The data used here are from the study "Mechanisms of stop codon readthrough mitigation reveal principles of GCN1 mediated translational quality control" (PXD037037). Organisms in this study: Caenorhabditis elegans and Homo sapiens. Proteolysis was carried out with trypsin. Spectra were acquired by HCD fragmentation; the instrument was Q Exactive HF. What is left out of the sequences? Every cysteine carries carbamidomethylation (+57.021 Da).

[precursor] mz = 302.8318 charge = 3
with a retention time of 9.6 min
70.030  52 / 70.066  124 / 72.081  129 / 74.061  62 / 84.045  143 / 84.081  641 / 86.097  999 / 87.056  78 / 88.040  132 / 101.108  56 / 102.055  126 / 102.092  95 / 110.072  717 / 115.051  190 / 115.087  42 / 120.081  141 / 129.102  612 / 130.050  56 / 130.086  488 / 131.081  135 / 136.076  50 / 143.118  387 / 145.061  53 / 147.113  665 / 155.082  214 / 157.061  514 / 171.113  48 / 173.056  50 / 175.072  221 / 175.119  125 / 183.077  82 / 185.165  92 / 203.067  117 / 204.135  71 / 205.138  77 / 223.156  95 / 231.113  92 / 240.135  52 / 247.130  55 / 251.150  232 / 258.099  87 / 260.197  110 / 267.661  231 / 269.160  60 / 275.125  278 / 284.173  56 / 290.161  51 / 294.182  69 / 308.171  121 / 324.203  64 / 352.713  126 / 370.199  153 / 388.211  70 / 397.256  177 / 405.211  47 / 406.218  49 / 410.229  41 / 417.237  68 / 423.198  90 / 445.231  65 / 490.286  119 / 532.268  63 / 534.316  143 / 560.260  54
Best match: SN[+0.9840]GLHHLK
Confidence: 99%
Calculated mass: 905.4719 Da
Bonds covered: 7 of 7
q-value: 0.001
From protein: Chitin-binding type-2 domain-containing protein (C39D10.7, Q18529)
Position in protein: 1014-1021
Organism: Caenorhabditis elegans
Order not shown by the fragments: none
Fragment matches: 74.061: y1++; 84.081: imm K-NH3; 86.097: imm L/I; 101.108: imm K; 110.072: imm H; 129.102: y1-H2O; 130.086: y1-NH3; 147.113: y1; 175.072: a2; 203.067: b2; 260.197: y2; 267.661: y4++; 308.171: internal GLH; 324.203: y5++; 352.713: y6++; 388.211: internal LHH; 397.256: y3; 410.229: y7++; 423.198: internal N[+0.9840]GLH; 445.231: internal GLHH; 534.316: y4